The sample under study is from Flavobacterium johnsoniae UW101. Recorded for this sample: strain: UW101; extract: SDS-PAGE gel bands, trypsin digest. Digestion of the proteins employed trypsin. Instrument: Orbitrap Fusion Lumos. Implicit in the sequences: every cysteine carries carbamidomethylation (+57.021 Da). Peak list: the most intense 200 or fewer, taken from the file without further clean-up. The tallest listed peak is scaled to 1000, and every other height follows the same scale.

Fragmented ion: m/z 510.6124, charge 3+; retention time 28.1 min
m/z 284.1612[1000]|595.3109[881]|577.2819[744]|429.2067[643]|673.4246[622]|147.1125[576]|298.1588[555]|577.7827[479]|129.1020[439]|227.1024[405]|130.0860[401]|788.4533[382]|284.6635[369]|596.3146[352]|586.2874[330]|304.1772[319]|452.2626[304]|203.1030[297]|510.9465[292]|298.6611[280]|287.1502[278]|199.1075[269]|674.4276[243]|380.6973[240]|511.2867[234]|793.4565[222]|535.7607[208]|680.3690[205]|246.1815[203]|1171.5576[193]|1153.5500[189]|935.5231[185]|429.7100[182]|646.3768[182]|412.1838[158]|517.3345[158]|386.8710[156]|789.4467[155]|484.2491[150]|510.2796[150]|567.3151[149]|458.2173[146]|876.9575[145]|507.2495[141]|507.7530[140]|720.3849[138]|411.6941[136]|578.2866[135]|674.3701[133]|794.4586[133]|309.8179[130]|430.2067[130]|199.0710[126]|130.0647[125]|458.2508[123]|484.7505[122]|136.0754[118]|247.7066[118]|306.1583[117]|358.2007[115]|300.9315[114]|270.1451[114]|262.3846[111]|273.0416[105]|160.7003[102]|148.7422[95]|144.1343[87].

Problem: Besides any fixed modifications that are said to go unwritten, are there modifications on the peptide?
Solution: Yes, this peptide has deamidation on N7.

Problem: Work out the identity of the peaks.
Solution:
- y1, 147.1125
- y2, 246.1815
- y5, 517.3345
- y7, 673.4246
- y8, 788.4533
- y9, 935.5231
- b2, 304.1772
- b4, 458.2508
- b5, 595.3109
- b5^2, 298.1588
- b7^2, 429.2067
- b9^2, 507.2495
- b10^2, 535.7607
- b11, 1171.5576
- b11^2, 586.2874
- y1-H2O, 129.1020
- y1-NH3, 130.0860
- b2-NH3, 287.1502
- b11-H2O, 1153.5500
- b11-H2O^2, 577.2819
- a5, 567.3151
- b5^2 M+1, 298.6611
- b7^2 M+1, 429.7100
- b9^2 M+1, 507.7530
- b11-H2O^2 M+1, 577.7827
- b11-H2O^2 M+2, 578.2866
- b5 M+1, 596.3146
- y7 M+1, 674.4276

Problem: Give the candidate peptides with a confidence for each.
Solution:
1. FRPGHFN[+0.9840]GVGTIVK, almost certain

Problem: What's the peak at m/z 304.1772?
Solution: The m/z 304.1772 peak is b2, meaning the first 2 residues (FR), charge 1+.

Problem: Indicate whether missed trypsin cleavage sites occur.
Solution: Zero.

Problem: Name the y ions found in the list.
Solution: y1, y2, y5, y7, y8 and y9.